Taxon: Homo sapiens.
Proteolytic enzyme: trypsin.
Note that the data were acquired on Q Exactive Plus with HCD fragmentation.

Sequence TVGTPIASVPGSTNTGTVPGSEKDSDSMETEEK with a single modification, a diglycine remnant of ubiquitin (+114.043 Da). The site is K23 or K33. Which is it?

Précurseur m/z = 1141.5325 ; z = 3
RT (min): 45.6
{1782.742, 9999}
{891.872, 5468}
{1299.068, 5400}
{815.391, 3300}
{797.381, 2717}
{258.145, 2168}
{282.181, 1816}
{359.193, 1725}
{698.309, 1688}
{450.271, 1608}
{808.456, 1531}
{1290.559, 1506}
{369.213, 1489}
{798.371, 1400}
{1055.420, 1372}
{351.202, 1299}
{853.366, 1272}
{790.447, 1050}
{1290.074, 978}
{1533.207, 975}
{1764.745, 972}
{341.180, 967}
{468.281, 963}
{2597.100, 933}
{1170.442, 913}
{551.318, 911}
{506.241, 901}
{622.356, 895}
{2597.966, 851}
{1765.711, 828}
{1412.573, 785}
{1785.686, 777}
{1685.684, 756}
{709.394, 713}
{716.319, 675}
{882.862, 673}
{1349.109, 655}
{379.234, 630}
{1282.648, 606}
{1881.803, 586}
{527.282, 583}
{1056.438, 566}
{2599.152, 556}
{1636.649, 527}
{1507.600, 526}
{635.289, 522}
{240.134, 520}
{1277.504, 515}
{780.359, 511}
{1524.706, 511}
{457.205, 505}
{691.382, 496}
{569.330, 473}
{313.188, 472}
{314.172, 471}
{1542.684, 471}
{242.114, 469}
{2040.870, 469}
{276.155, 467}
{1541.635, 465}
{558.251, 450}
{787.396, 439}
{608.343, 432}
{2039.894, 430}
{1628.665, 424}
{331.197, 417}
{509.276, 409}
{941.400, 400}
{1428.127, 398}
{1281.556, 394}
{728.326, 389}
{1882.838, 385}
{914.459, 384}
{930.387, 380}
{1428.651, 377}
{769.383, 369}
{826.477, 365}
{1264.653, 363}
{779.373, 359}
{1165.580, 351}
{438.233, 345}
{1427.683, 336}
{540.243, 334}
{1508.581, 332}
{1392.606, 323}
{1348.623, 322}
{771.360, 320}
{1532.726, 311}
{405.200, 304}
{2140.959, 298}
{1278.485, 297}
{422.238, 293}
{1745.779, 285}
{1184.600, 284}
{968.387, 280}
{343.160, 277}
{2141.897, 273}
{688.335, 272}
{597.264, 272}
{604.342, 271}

Compatible with y7 at 853.366, y9 at 1055.420 and y10 at 1170.442: K23. Not compatible: K33. The modified residue is K23: TVGTPIASVPGSTNTGTVPGSEK(+114.04)DSDSMETEEK.

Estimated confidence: confident, 99%
Peak assignments: 1782.742 y15 | 891.872 y15^2 | 1299.068 y24^2 | 258.145 b3 | 282.181 internal PIA | 359.193 b4 | 808.456 b9-18 | 1290.559 y24-17^2 | 369.213 internal GTPI | 1055.420 y9 | 853.366 y7 | 1290.074 y24-18^2 | 1764.745 y15-18 | 341.180 b4-18 | 468.281 internal PIASV | 2597.100 y24 | 1170.442 y10 | 551.318 b6-18 | 506.241 y4 | 622.356 b7-18 | 1765.711 y15-17 | 1412.573 y11 | 1685.684 y14 | 709.394 b8-18 | 882.862 y15-18^2 | 1282.648 b14 | 1881.803 y16 | 635.289 y5 | 240.134 b3-18 | 457.205 internal PGSTN | 569.330 b6 | 242.114 internal PGS | 276.155 y2 | 1541.635 y12 | 558.251 internal PGSTNT | 2039.894 y18 | 1628.665 y13 | 331.197 a4 | 941.400 y16^2 | 728.326 internal PGSEK(+114.04)D | 826.477 b9 | 1264.653 b14-18 | 438.233 b5-18 | 1532.726 y29^2 | 405.200 y3 | 2140.959 y19 | 1184.600 b24^2 | 968.387 y8 | 343.160 internal PGST